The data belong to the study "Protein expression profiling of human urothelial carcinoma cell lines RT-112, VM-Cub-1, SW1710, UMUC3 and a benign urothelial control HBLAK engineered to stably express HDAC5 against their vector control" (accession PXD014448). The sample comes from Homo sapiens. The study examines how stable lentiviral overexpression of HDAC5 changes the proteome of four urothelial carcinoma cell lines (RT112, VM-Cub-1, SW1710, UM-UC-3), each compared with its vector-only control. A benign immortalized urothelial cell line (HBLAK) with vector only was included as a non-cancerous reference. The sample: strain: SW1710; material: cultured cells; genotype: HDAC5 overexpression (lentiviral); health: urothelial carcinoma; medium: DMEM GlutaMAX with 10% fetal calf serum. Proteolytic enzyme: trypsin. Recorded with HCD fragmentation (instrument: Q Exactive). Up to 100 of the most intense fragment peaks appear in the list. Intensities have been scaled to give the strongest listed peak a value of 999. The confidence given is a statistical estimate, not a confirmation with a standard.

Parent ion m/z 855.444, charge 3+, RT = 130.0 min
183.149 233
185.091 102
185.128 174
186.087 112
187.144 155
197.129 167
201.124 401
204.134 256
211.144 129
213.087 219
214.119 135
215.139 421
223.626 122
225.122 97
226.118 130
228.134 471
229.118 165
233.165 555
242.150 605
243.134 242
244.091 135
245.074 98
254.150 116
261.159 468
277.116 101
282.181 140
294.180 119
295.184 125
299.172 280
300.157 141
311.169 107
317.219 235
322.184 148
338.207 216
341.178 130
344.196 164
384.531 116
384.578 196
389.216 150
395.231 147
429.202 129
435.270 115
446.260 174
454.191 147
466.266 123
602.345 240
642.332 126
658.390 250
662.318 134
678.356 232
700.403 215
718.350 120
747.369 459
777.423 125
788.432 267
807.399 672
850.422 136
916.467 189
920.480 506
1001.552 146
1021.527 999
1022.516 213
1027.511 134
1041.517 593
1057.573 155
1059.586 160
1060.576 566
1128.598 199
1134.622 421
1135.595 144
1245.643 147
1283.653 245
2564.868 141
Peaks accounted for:
internal NIA: 299.172
b3: 300.157
y2: 322.184
b4: 429.202
y3: 435.270
b12^2: 642.332
y5: 678.356
y6: 807.399
y7: 920.480
y8: 1021.527
b10: 1041.517
y18-18^2: 1059.586
y9: 1134.622
b12: 1283.653
Proposed peptide: DALEGEKNIAIEFLTLENEIFR
Probability correct: 98%
Not ruled out: none in contention
Modifications: none
Share of listed intensity explained: 28%
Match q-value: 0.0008
Protein match: Structural maintenance of chromosomes protein 4 (SMC4, Q9NTJ3)
Location: 296-317
Neutral mass: 2563.310 Da